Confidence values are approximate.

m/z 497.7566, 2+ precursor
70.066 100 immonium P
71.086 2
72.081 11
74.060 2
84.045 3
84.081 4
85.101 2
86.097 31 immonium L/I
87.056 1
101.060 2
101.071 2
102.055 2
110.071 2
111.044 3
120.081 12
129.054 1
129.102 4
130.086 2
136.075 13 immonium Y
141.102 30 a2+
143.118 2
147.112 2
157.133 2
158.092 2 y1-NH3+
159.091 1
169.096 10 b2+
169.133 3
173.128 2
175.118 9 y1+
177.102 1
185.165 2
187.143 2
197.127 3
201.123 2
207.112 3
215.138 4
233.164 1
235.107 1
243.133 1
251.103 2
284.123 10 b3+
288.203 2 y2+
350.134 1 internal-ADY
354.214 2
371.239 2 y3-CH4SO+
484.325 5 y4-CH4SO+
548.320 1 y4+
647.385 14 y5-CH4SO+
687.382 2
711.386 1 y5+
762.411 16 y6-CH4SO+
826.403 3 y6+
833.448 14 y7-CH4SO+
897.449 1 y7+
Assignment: PADYLM(ox)LR
Match confidence: likely

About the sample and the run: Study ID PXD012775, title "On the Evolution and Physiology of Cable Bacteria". The sample originates from Candidatus Electronema. Sample conditions: material: freshwater sediment enrichment lysate. Protease for the digest: trypsin. Instrument: Q Exactive. Peaks come from MaxQuant's processed lists, in which most multiply charged fragments are given as 1+.